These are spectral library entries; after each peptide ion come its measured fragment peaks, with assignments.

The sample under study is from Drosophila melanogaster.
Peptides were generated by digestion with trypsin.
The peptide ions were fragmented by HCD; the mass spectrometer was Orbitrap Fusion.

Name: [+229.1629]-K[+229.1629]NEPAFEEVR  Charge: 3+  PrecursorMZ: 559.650
120.081 11 (imm(F))
158.093 16 (y1-17)
175.119 62 (y1)
230.170 77 (intact tag)
248.181 73
257.161 10 (y2-17)
274.187 100 (y2)
280.220 16
294.218 9 (b1^2)
301.207 8
337.242 9
343.705 13
351.239 14 (b2^2)
376.276 20
379.224 10
400.276 16
401.763 56
403.230 13 (y3)
415.761 47 (b3^2)
447.739 10
464.287 15 (b4^2)
485.808 16
499.345 22
499.806 43 (b5^2)
522.296 9
539.315 11
553.982 7
554.311 10
557.833 8
570.382 37
573.340 23 (b6^2)
573.841 33
623.864 9
624.366 15
637.862 36 (b7^2)
638.363 59
646.316 12
669.450 15
673.388 7
675.394 8
678.878 17
679.342 12 (y5)
686.404 10
688.385 7
688.887 15
702.383 29 (b8^2)
702.884 61
724.893 11
750.379 11 (y6)
751.899 8
752.901 9
757.442 11
760.410 38
760.911 71
761.413 73
761.914 87
828.479 9
830.516 7 (b3)
847.432 53 (y7)
1090.518 9 (y9)
1091.521 13
1363.687 10
1366.699 7
1367.702 9
Posterior probability: 99%

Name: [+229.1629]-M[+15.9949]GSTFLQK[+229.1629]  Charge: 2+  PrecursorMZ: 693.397
173.150 1
176.160 2
186.153 2
188.160 3
202.176 1
202.180 1
203.184 3
230.171 48 (intact tag)
260.205 2
273.213 1
285.213 4
286.184 1
287.229 2
301.244 4
313.208 4
317.227 1
329.239 3
370.230 2 (b2-64)
376.276 19 (y1)
377.206 2 (b1)
387.256 2
403.251 2
429.267 2
430.287 2
457.262 4 (b3-64)
487.309 2 (y2-17)
490.320 2
492.267 2
504.336 11 (y2)
530.315 2
558.310 6 (b4-64)
558.346 2
578.337 2
617.420 7 (y3)
626.360 2
639.387 4
651.369 3
652.397 2
653.385 2
660.899 4
661.400 100 (prec-64^2)
677.384 4
685.887 3
687.369 1
705.380 9 (b5-64)
754.432 2
764.489 7 (y4)
790.469 2
807.412 2
818.464 8 (b6-64)
835.491 1
865.538 5 (y5)
946.523 5 (b7-64)
952.570 2 (y6)
960.539 2
964.535 2
1009.592 8 (y7)
1057.556 1
1064.598 1
1092.630 4
1163.667 7
1164.666 15
1166.674 10
1228.676 1
Posterior probability: 99%

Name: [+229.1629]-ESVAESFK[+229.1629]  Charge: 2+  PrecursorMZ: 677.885
173.150 4
174.058 2
175.119 6
175.156 4
176.160 6
186.153 4
188.160 7
229.167 3
230.170 100 (intact tag)
248.181 7
269.124 4
288.101 5
288.203 4
315.259 3
331.217 26 (a1)
359.138 3
359.212 43 (b1)
376.275 44 (y1)
418.250 10 (a2)
428.234 4 (b2-18)
433.297 3
442.175 3
446.244 44 (b2)
490.318 8
517.318 23 (a3)
523.344 22 (y2)
527.302 5 (b3-18)
545.313 40 (b3)
561.356 4
588.355 4 (a4)
610.376 46 (y3)
616.350 36 (b4)
645.379 3
645.881 5
648.387 4
649.391 4
662.879 4
668.879 16 (prec-18^2)
717.398 11 (a5)
721.408 4 (y4-18)
739.419 24 (y4)
745.393 48 (b5)
762.430 5
763.434 5
804.431 5 (a6)
810.456 46 (y5)
814.414 7 (b6-18)
832.425 28 (b6)
839.430 2
909.524 13 (y6)
951.498 6 (a7)
961.483 6 (b7-18)
978.546 3 (y7-18)
979.493 10 (b7)
996.557 33 (y7)
997.503 10
1107.589 3
1125.598 16
1178.625 3
1179.622 8
1181.630 8
1196.635 29
1197.635 69
1199.642 62
Posterior probability: 99%

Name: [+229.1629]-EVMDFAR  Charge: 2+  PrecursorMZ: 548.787
120.081 18 (imm(F))
158.093 11 (y1-17)
175.119 42 (y1)
176.160 3
188.160 3
191.118 3 (internal-FA-28)
219.113 4 (internal-FA)
229.130 10 (y2-17)
230.170 26 (intact tag)
246.156 4 (y2)
247.075 3 (internal-MD)
247.111 4
248.181 2
284.137 3
294.140 4
331.218 9 (a1)
346.143 3 (internal-VMD)
358.188 2
358.229 9
359.213 22 (b1)
375.255 3
376.198 5 (y3-17)
376.276 4
393.225 64 (y3)
397.240 2
398.224 3
415.250 11
430.286 5 (a2)
458.281 20 (b2)
491.226 3 (y4-17)
494.725 2
507.241 3
508.252 3 (y4)
520.739 2
521.239 5
521.730 4
526.283 2
529.752 4
530.244 5
538.757 2
539.782 2 (prec-18^2)
543.309 4
544.366 2
561.327 2 (a3)
589.323 12 (b3)
606.349 2
616.239 3
632.365 4
639.293 6 (y5)
644.232 4
704.349 100 (b4)
738.361 15 (y6)
823.423 6 (a5)
851.418 21 (b5)
867.404 6
894.461 2 (a6)
921.416 3
922.456 5 (b6)
924.424 3
938.442 18
938.533 3
939.441 34
940.543 2
941.448 24
Posterior probability: 99%

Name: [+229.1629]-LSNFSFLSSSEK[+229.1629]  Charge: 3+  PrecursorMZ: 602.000
120.081 100 (imm(F))
136.076 4
147.076 4 (internal-SS-28)
157.061 3 (internal-SS-18)
175.071 4 (internal-SS)
175.119 7
201.123 7 (internal-LS)
207.113 4
213.087 9
213.123 4
217.097 4
230.170 43 (intact tag)
233.165 5
248.181 5
315.259 5 (a1)
326.171 3
330.181 4
343.254 15 (b1)
371.708 3
372.199 22
376.275 69 (y1)
380.713 18
430.286 12 (b2)
447.312 6
473.328 4
487.307 7 (y2-18)
502.283 3
505.318 38 (y2)
516.334 4 (a3)
526.318 3 (b3-18)
544.329 54 (b3)
570.308 3
574.339 4 (y3-18)
576.356 3
592.350 47 (y3)
634.306 8
643.361 4
661.372 5 (y4-18)
663.402 15 (a4)
679.382 44 (y4)
683.392 3
691.397 37 (b4)
719.394 3
730.393 11
747.390 9
750.436 11 (a5)
756.445 3
760.419 65 (b5-18)
766.414 73 (y5)
778.429 76 (b5)
827.483 5
843.477 3
862.490 3
879.496 12 (y6)
895.474 4
897.503 21 (a6)
907.487 13 (b6-18)
925.498 47 (b6)
959.469 5
1038.583 4 (b7)
1039.584 5
1044.543 3
1045.542 5
1046.543 6
Posterior probability: 99%

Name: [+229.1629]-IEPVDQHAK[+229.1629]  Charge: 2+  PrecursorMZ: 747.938
158.136 3
159.133 3
173.150 2
175.156 3
176.160 7
186.153 2
188.160 7
209.103 2 (internal-HA)
229.167 2
230.170 100 (intact tag)
249.098 2
276.167 7
292.690 2
312.155 4 (internal-PVD)
315.259 33 (a1)
329.182 2
342.270 3
343.254 41 (b1)
376.276 36 (y1)
381.152 2 (internal-DQH)
423.188 2
440.214 5 (internal-PVDQ)
444.302 22 (a2)
447.313 47 (y2)
472.297 69 (b2)
512.293 7 (y7^2)
549.278 5
567.809 3 (y8-18^2)
569.350 7 (b3)
577.273 7 (internal-PVDQH)
584.372 31 (y3)
640.424 7 (a4)
648.311 6 (internal-PVDQHA)
668.419 9 (b4)
669.376 3
685.445 2
688.306 2
694.421 8 (y4-18)
695.403 17 (y4-17)
706.316 2
711.461 2
712.431 31 (y4)
738.933 4 (prec-18^2)
777.353 2
783.446 57 (b5)
800.472 3
827.458 15 (y5)
865.454 4
866.453 6
883.510 4 (a6)
911.505 18 (b6)
926.527 4 (y6)
1005.571 2 (y7-18)
1020.568 6 (a7)
1023.579 41 (y7)
1048.563 12 (b7)
1119.601 6 (b8)
1134.611 7 (y8-18)
1137.610 3
1152.622 11 (y8)
1265.707 4
1319.724 4
1336.743 12
1337.743 24
Posterior probability: 99%